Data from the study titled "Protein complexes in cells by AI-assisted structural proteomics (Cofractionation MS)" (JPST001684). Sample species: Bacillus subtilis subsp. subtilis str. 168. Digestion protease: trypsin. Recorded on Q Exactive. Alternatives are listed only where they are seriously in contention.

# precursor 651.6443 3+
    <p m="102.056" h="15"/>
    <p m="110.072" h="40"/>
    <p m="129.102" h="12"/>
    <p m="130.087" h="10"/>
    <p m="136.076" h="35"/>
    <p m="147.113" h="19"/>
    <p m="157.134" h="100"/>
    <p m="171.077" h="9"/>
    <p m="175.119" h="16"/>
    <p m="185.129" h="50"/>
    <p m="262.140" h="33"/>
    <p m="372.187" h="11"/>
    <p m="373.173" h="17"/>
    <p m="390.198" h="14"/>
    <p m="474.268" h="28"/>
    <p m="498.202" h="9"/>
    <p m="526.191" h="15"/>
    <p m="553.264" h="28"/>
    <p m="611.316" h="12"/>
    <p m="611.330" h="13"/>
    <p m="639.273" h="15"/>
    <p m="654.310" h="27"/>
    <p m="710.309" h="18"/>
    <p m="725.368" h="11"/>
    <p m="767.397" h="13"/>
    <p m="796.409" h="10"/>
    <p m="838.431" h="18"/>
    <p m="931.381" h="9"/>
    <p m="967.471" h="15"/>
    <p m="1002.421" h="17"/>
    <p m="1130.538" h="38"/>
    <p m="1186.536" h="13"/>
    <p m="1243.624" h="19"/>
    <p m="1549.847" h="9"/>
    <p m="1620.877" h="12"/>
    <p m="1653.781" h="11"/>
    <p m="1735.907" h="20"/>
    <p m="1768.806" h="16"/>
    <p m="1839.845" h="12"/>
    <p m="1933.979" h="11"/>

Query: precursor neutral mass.
The neutral mass is 1951.911 Da, from (m/z − 1.00728) × 3.

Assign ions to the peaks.
  147.113 y1 +K
  262.140 y2 +D
  390.198 y3 +Q
  553.264 y4 +Y
  654.310 y5 +T
  767.397 y6 +L
  838.431 y7 +A
  967.471 y8 +E
  1130.538 y9 +Y
  1243.624 y10 +L
  1653.781 y14
  1768.806 y15 +D
  1839.845 y16 +A
  185.129 b2 +LA
  710.309 b7
  1186.536 b11
  129.102 y1-H2O
  130.087 y1-NH3
  372.187 y3-H2O
  373.173 y3-NH3
  157.134 a2
  102.056 Imm-E
  110.072 Imm-H
  136.076 Imm-Y

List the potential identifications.
LADSADHLYEALTYQDK [99%]

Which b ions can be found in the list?
b2, b7 and b11.